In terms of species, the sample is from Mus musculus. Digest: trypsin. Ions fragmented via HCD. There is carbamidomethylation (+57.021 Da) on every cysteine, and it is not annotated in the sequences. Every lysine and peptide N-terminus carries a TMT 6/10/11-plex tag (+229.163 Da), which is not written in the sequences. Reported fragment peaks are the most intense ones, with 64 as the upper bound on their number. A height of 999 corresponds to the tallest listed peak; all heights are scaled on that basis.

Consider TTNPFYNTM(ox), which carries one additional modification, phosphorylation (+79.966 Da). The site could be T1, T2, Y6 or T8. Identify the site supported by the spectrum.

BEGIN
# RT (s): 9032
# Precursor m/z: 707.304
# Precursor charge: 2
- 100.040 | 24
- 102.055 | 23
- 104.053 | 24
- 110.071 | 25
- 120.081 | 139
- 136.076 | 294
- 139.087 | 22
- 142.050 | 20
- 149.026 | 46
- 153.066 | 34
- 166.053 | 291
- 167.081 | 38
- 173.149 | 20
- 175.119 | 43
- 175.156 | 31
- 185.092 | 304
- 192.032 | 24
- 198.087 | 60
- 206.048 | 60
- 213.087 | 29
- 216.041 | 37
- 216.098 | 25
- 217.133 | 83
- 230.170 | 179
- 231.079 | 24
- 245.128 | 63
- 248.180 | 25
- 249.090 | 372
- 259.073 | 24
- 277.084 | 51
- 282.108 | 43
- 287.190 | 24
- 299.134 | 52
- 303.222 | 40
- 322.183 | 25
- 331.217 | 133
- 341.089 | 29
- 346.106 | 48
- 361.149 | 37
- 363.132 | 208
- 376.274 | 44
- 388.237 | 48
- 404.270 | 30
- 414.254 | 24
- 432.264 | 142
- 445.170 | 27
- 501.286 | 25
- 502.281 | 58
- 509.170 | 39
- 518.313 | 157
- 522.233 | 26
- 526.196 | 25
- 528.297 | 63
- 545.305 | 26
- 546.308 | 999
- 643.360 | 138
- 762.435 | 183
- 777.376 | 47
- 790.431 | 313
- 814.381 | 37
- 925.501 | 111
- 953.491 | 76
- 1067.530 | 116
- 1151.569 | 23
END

It is on T8, making the peptide TTNPFYNT(ph)M(ox). Take b(6) at 953.491 and b(7) at 1067.530: this evidence fits T8 and not Y6. A fit to b(2) at 432.264, b(3) at 546.308 and b(5) at 790.431 is obtained with T8 and not with T2. b(2) at 432.264, b(3) at 546.308 and b(5) at 790.431 can be matched with the modification on T8, but not with it on T1.

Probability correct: 99%
Fragment assignments: {"b(3)": 546.308, "y(2)-H3PO4": 249.090, "b(5)": 790.431, "imm Y": 136.076, "y(1)": 166.053, "y(3)-H3PO4": 363.132, "a(5)": 762.435, "cleaved tag": 230.170, "a(3)": 518.313, "b(2)": 432.264, "imm F": 120.081, "b(4)": 643.360, "b(1)": 331.217, "b(7)": 1067.530, "a(6)": 925.501, "int. PF-CO": 217.133, "b(6)": 953.491, "int. PF": 245.128, "b(3)-H2O": 528.297, "int. TN-H2O": 198.087, "a(1)": 303.222, "a(2)": 404.270, "int. NPFY": 522.233, "int. TN": 216.098, "y(4)-H3PO4": 526.196, "imm M": 104.053, "b(2)-H2O": 414.254, "y(1)-CH4SO": 102.055}